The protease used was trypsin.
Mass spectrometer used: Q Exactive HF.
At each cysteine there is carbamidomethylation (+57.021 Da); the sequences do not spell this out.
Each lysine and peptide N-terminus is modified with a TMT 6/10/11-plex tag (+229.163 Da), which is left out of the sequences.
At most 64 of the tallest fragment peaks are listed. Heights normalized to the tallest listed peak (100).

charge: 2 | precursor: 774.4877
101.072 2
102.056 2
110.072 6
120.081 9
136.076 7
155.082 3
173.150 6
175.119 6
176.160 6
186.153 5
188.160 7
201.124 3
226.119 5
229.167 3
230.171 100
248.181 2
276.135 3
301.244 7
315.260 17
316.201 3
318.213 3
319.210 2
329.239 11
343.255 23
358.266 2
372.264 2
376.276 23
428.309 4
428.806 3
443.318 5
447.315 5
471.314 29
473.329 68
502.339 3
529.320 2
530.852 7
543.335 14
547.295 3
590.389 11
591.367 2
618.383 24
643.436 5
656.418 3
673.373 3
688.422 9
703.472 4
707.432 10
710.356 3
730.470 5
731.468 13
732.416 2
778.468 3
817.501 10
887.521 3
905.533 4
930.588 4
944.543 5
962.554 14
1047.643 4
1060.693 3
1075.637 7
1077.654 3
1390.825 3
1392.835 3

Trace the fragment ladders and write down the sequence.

Precursor (2+) at m/z 774.4877: neutral mass 1546.961 Da.

y series, C-terminal residue first, counted from water plus a proton (19.018):
y1 376.276: +357.258 = K(+229.16)
y2 473.329: +97.053 = P
y4 643.436: +170.107 = a gap that could be A + V, or G + L/I
y5 730.470: +87.034 = S
y6 817.501: +87.031 = S
y7 930.588: +113.087 = L/I
y8 1077.654: +147.066 = F
What is left from the last y ion to MH+: 470.31 = a gap that could be L/I + Q, after taking off the terminal +229.16

Reading from the N-terminal end, the b series starts at a proton (1.007):
b1 343.255: +342.248 = L/I with the terminal +229.16
b2 471.314: +128.059 = Q
b3 618.383: +147.069 = F
b4 731.468: +113.085 = L/I
b6 905.533: +174.065 = possibly S + S
b7 962.554: +57.021 = G
b8 1075.637: +113.083 = L/I
Step from the final b ion to the whole peptide (MH+ - H2O): 454.32 = a gap that could be K(+229.16) + P

The sequence assigned to this spectrum is LQFISSGLPK, and its computed mass is 1546.949 Da. The mass differences alone cannot distinguish L from I.

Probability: 99%
Labelled peaks: 101.072 is Imm-Q, 120.081 is Imm-F, 201.124 is internal IS, 230.171 is tag ion, 276.135 is internal QF, 315.260 is a1, 343.255 is b1, 358.266 is y1-18, 376.276 is y1, 443.318 is a2, 471.314 is b2, 473.329 is y2, 590.389 is a3, 618.383 is b3, 643.436 is y4, 703.472 is a4, 730.470 is y5, 731.468 is b4, 817.501 is y6, 887.521 is b6-18, 905.533 is b6, 930.588 is y7, 944.543 is b7-18, 962.554 is b7, 1047.643 is a8, 1075.637 is b8, 1077.654 is y8